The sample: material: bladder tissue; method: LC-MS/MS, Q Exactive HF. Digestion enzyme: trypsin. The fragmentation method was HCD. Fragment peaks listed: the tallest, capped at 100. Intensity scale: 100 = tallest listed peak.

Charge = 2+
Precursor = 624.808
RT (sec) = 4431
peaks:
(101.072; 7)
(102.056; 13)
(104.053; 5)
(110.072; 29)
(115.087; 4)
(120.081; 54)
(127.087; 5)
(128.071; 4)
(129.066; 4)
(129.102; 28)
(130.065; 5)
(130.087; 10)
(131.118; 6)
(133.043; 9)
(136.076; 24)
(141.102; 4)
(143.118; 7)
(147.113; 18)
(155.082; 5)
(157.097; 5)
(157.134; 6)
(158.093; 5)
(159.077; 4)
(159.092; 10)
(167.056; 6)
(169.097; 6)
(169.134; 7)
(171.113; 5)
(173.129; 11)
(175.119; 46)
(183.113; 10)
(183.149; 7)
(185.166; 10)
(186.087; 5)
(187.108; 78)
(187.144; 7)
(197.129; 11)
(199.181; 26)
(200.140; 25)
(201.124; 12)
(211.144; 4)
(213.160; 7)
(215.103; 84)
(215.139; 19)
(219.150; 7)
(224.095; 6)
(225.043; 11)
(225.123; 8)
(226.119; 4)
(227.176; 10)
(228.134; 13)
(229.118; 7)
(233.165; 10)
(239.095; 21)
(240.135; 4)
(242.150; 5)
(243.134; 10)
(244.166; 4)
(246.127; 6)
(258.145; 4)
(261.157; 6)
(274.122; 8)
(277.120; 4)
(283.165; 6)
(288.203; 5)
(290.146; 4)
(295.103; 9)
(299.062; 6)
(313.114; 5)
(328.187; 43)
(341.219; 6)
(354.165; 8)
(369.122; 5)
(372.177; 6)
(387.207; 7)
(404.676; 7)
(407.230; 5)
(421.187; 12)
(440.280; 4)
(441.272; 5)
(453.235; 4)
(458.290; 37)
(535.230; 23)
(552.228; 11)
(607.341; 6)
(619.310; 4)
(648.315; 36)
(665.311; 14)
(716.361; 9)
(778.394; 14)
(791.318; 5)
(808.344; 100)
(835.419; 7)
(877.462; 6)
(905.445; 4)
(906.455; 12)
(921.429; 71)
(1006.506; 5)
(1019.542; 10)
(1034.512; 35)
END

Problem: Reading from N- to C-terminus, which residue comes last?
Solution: It is arginine (R).

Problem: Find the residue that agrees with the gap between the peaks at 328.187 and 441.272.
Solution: Gap of 113.085 observed, consistent with residue mass 113.084 for leucine or isoleucine (L/I).

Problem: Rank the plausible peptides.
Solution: DVLLC(cam)LNMDR, confident

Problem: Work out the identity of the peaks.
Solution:
- 104.053: imm(M)
- 133.043: imm(C(cam))
- 158.093: y1-NH3
- 175.119: y1
- 185.166: VL-CO internal
- 187.108: a2
- 199.181: LL-CO internal
- 200.140: LN-CO internal
- 213.160: VL internal
- 215.103: b2
- 227.176: LL internal
- 228.134: LN internal
- 246.127: LC(cam)-CO internal
- 274.122: LC(cam) internal
- 290.146: y2
- 328.187: b3
- 387.207: LLC(cam) internal
- 404.676: y6++
- 421.187: y3
- 441.272: b4
- 535.230: y4
- 648.315: y5
- 791.318: y6-NH3
- 808.344: y6
- 921.429: y7
- 1034.512: y8

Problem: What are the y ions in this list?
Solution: y1, y2, y3, y4, y5, y6, y7 and y8.

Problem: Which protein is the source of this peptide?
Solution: Caspase recruitment domain-containing protein 6 (CARD6, Q9BX69), residues 288 to 297.

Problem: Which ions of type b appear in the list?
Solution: b2, b3 and b4.

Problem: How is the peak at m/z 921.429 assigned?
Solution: m/z 921.429 is due to y7, that is, the last 7 residues (LCLNMDR), charge 1+.